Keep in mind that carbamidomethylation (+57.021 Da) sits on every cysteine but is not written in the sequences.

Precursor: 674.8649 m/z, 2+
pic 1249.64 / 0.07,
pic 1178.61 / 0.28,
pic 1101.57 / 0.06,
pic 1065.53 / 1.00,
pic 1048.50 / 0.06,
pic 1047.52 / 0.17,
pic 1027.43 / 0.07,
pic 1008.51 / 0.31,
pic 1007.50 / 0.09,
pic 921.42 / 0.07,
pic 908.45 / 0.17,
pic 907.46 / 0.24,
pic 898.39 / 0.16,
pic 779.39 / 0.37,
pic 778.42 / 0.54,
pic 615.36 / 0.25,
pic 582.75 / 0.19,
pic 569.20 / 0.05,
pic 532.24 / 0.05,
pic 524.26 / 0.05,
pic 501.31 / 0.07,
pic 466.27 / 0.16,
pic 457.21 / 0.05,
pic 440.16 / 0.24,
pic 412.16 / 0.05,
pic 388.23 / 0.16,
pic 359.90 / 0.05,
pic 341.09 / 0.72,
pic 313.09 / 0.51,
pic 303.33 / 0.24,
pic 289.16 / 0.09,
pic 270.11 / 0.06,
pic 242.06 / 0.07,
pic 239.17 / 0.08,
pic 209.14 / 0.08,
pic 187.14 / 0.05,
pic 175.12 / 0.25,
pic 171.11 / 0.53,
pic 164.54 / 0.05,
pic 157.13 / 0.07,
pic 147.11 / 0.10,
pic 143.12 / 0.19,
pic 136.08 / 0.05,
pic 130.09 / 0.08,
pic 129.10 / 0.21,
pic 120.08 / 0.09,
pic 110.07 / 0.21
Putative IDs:
  VAIGTEYNLVNR - 0.99
Modifications: none
Chemical formula: C59H97N17O19
Calculated mass: 1347.7147 Da
Matched intensity: 49%
Bonds covered: 11 of 11
Measured neutral mass: 1347.715 Da
Identified fragments: [(1065.53, "y9"), (778.42, "y6"), (171.11, "b2"), (1008.51, "y8"), (1178.61, "y10"), (175.12, "y1"), (615.36, "y5"), (907.46, "y7"), (143.12, "a2"), (1047.52, "y9-18"), (388.23, "y3"), (289.16, "y2"), (501.31, "y4"), (1249.64, "y11"), (1048.50, "y9-17"), (136.08, "imm. Y"), (524.26, "y9-18(2+)")]

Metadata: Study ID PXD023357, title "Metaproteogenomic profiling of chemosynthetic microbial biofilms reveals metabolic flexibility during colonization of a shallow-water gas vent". Sample details: organism: microbial mat metagenome (Epsilon- and Gammaproteobacteria); material: filamentous microbial biofilm; setting: shallow-water marine gas vent, about 3 m depth; extract: total protein, Laemmli buffer and urea, in-gel trypsin digest; method: label-free nanoLC-MS/MS, C18, Q Exactive HF, data-dependent acquisition. Protein digestion was performed with trypsin.